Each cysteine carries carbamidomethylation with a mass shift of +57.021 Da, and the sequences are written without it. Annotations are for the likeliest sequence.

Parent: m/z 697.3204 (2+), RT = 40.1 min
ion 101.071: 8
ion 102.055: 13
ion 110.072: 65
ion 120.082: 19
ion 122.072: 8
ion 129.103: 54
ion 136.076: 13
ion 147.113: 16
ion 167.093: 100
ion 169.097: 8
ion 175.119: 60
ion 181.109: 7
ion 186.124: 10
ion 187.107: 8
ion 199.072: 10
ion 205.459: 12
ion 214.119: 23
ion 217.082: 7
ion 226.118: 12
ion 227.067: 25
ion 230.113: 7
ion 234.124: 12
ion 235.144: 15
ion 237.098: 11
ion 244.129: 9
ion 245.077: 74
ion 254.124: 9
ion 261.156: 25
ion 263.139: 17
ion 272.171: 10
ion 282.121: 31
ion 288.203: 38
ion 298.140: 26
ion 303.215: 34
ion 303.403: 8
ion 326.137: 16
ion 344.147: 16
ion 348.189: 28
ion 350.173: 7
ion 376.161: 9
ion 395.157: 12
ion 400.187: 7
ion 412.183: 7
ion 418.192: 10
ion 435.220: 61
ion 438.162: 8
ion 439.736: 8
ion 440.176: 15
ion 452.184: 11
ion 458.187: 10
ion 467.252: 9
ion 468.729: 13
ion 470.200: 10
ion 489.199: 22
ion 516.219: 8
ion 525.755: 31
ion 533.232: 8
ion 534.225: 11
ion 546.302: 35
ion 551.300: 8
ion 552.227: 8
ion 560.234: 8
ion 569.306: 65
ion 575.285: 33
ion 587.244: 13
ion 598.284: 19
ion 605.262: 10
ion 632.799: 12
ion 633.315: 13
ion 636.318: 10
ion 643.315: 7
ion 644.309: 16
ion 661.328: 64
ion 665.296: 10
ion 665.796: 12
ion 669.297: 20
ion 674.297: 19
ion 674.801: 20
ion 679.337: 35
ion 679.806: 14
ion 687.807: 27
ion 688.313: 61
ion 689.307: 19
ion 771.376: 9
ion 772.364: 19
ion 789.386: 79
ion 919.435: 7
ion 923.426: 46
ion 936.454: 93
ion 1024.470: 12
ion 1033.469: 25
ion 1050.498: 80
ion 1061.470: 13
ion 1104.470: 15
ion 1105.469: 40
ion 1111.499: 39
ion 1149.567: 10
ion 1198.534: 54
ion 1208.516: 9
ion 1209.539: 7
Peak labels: 936.454: y7, 1050.498: y8, 789.386: y6, 245.077: b2, 661.328: y5, 688.313: precursor-H2O 2+, 175.119: y1, 546.302: y4, 303.215: y2, 575.285: y9 2+, 525.755: y8 2+, 1033.469: y8-NH3, 227.067: b2-H2O, 214.119: VN internal, 772.364: y6-NH3, 120.082: immonium F, 326.137: b3-H2O, 644.309: y5-NH3, 344.147: b3, 440.176: b4-H2O, 468.729: y7 2+, 102.055: a1, 587.244: b5-H2O, 632.799: y10 2+, 458.187: b4, 186.124: VN-CO internal, 605.262: b5, 1149.567: y9, 771.376: y6-H2O, 101.071: immonium Q, 217.082: a2, 919.435: y7-NH3, 643.315: y5-H2O
ID: EDVNFQDNEKR (99%)
PTMs: none
Calculated monoisotopic mass: 1392.6270 Da
Mass error: -0.5 ppm
Backbone bonds with an ion: 9 of 10
Protein: Serine/threonine-protein phosphatase 6 regulatory ankyrin repeat subunit A (ANKRD28, O15084)
Stretches of unproven order: N8-E9

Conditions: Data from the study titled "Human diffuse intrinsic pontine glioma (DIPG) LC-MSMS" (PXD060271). Source species: Homo sapiens. Conditions of this sample: material: cells; extract: anti-Flag immunoprecipitation. Protein digestion was performed with trypsin. Fragment spectra were generated by HCD and measured on Q Exactive HF.